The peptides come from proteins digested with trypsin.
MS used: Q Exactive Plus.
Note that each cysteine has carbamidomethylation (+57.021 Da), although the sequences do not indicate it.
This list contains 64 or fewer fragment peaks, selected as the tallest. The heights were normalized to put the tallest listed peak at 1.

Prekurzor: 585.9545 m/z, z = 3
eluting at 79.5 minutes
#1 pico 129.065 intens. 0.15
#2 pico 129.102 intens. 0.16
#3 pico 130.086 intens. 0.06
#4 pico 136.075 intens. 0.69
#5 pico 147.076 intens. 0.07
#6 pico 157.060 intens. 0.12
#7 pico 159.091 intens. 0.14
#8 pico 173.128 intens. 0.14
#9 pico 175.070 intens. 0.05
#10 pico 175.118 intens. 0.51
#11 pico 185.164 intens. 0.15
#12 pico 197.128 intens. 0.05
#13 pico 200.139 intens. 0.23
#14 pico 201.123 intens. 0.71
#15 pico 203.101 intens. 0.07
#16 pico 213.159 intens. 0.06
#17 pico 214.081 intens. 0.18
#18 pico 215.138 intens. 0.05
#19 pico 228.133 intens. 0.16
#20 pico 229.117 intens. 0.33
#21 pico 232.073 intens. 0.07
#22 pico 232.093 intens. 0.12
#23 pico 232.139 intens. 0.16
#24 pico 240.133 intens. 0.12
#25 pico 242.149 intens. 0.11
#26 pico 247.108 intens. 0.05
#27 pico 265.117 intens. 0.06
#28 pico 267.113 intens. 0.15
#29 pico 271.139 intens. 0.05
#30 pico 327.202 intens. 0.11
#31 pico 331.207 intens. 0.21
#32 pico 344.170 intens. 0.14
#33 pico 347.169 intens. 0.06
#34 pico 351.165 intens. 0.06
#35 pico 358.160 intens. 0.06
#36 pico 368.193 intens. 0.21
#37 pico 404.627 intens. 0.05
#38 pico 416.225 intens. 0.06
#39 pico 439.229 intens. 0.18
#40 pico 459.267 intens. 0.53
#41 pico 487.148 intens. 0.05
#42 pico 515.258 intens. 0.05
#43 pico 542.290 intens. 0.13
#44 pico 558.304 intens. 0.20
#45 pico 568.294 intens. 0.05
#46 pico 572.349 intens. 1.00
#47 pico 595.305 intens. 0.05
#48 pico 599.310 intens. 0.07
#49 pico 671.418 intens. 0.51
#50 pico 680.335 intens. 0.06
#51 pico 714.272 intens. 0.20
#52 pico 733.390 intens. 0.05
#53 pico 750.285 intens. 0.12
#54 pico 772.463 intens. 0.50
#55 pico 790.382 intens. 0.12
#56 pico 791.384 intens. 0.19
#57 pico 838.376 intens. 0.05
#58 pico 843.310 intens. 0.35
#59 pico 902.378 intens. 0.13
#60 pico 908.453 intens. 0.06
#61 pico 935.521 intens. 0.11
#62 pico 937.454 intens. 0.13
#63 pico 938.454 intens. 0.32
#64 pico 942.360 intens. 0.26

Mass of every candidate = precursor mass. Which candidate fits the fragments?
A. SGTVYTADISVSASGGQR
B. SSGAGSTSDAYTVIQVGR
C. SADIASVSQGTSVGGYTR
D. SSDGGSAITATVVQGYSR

Candidate B: SSGAGSTSDAYTVIQVGR.

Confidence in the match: almost certain, 99%
Identified fragments: GA internal = 129.065, imm(Y) = 136.075, a2 = 147.076, b2-18 = 157.060, TV-28 internal = 173.128, b2 = 175.070, y1 = 175.118, VI-28 internal = 185.164, QV-28 internal = 200.139, TV internal = 201.123, VI internal = 213.159, b3-18 = 214.081, QV internal = 228.133, b3 = 232.093, y2 = 232.139, IQ internal = 242.149, YT-18 internal = 247.108, YT internal = 265.117, y3 = 331.207, y4 = 459.267, y5 = 572.349, y6 = 671.418, b9 = 750.285, y7 = 772.463, y16(2+) = 791.384, y8 = 935.521